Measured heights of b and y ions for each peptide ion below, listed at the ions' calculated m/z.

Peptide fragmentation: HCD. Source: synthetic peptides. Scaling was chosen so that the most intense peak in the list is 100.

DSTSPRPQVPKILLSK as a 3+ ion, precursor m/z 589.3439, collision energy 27
968.480|22 [b9]
869.411|11 [b8]
798.545|33 [y7]
782.483|100 [y14^2+]
731.959|83 [y13^2+]
688.443|94 [y12^2+]
573.397|6 [y5]
399.776|39 [y7^2+]
234.145|11 [y2]
203.066|28 [b2]
147.113|11 [y1]

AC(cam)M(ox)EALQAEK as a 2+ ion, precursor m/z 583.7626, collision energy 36
935.450|53 [y8]
788.415|100 [y7]
692.274|6 [b6]
659.372|81 [y6]
588.335|65 [y5]
579.190|10 [b5]
548.244|20 [y9^2+]
508.153|22 [b4]
475.251|48 [y4]
379.110|10 [b3]
347.193|85 [y3]
276.155|31 [y2]
232.075|92 [b2]
147.113|55 [y1]

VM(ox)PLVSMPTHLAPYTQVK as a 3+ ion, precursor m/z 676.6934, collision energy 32
1571.825|2 [y14]
1472.757|9 [y13]
1385.725|7 [y12]
1254.684|57 [y11]
1157.631|4 [y10]
1056.584|9 [y9]
919.525|22 [y8]
891.485|100 [y16^2+]
842.958|15 [y15^2+]
806.441|35 [y7]
786.416|46 [y14^2+]
736.882|22 [y13^2+]
735.404|57 [y6]
695.865|2 [b13^2+]
693.366|11 [y12^2+]
627.846|33 [y11^2+]
528.795|7 [y9^2+]
475.287|9 [y4]
457.248|2 [b4]
344.164|4 [b3]
247.111|63 [b2]
246.181|13 [y2]
147.113|13 [y1]

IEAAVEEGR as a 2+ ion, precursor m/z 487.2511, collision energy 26
860.411|22 [y8]
731.368|100 [y7]
660.331|25 [y6]
589.294|26 [y5]
490.226|26 [y4]
484.277|2 [b5]
430.709|2 [y8^2+]
385.208|10 [b4]
366.188|3 [y7^2+]
361.183|6 [y3]
330.669|1 [y6^2+]
314.171|17 [b3]
295.151|2 [y5^2+]
243.134|60 [b2]
232.140|5 [y2]
175.119|4 [y1]

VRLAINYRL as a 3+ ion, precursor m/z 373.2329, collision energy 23
678.393|4 [y5]
667.425|2 [b6]
565.309|69 [y4]
553.382|17 [b5]
509.811|2 [y8^2+]
493.798|2 [b8^2+]
451.266|25 [y3]
440.298|100 [b4]
369.261|9 [b3]
288.203|4 [y2]
283.158|2 [y4^2+]
256.177|3 [b2]
220.653|4 [b4^2+]
132.102|2 [y1]

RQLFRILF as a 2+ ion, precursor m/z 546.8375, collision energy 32
936.567|89 [y7]
808.508|45 [y6]
695.424|24 [y5]
545.319|21 [b4]
464.298|79 [b7^2+]
407.756|38 [b6^2+]
398.251|30 [b3]
351.214|100 [b5^2+]
285.167|9 [b2]
279.170|30 [y2]
166.086|35 [y1]

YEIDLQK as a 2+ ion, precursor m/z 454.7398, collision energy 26
745.409|44 [y6]
616.366|100 [y5]
521.224|4 [b4]
503.282|22 [y4]
406.197|1 [b3]
388.255|13 [y3]
293.113|45 [b2]
275.171|8 [y2]
147.113|6 [y1]

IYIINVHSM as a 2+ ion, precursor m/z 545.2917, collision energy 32
976.492|41 [y8]
813.429|88 [y7]
700.345|71 [y6]
587.261|40 [y5]
473.218|14 [y4]
407.218|2 [y7^2+]
390.239|13 [b3]
374.149|79 [y3]
277.155|100 [b2]
237.090|5 [y2]
150.058|3 [y1]

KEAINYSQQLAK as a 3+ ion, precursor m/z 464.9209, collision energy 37
934.463|4 [b8]
837.446|10 [y7]
806.404|4 [b7]
719.372|15 [b6]
674.383|80 [y6]
587.351|38 [y5]
556.309|49 [b5]
459.293|38 [y4]
442.266|100 [b4]
403.706|1 [b7^2+]
331.234|46 [y3]
329.182|60 [b3]
294.179|1 [y5^2+]
258.145|37 [b2]
230.150|6 [y4^2+]
218.150|76 [y2]
147.113|78 [y1]

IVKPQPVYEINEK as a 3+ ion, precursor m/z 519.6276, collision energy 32
1216.621|11 [y10]
991.509|33 [y8]
894.457|9 [y7]
795.388|100 [y6]
762.487|6 [b7]
722.396|13 [y12^2+]
672.862|38 [y11^2+]
663.419|1 [b6]
632.325|26 [y5]
608.814|17 [y10^2+]
566.366|33 [b5]
503.282|30 [y4]
496.258|11 [y8^2+]
438.307|2 [b4]
398.198|5 [y6^2+]
390.198|23 [y3]
381.747|4 [b7^2+]
332.213|25 [b6^2+]
283.687|2 [b5^2+]
276.155|7 [y2]
213.160|19 [b2]
147.113|5 [y1]

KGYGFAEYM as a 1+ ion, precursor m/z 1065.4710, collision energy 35
937.376|4 [y8]
916.420|42 [b8]
880.355|4 [y7]
753.357|94 [b7]
624.314|87 [b6]
553.277|100 [b5]
513.201|3 [y4]
442.164|4 [y3]
406.208|46 [b4]
349.187|55 [b3]
313.122|51 [y2]
186.124|22 [b2]
150.058|18 [y1]

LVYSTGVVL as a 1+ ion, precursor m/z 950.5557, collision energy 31
819.461|10 [b8]
738.403|8 [y7]
720.393|65 [b7]
621.324|94 [b6]
575.340|11 [y6]
564.303|6 [b5]
488.308|8 [y5]
463.255|16 [b4]
376.223|45 [b3]
231.170|38 [y2]
213.160|100 [b2]

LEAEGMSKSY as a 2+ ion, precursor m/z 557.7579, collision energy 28
1001.424|19 [y9]
933.435|6 [b9]
872.382|100 [y8]
846.403|3 [b8]
801.345|25 [y7]
718.308|2 [b7]
672.302|53 [y6]
631.276|2 [b6]
615.281|9 [y5]
501.216|1 [y9^2+]
484.240|21 [y4]
467.221|2 [b9^2+]
443.214|6 [b4]
436.695|4 [y8^2+]
397.208|12 [y3]
314.171|25 [b3]
269.113|13 [y2]
243.134|96 [b2]
182.081|14 [y1]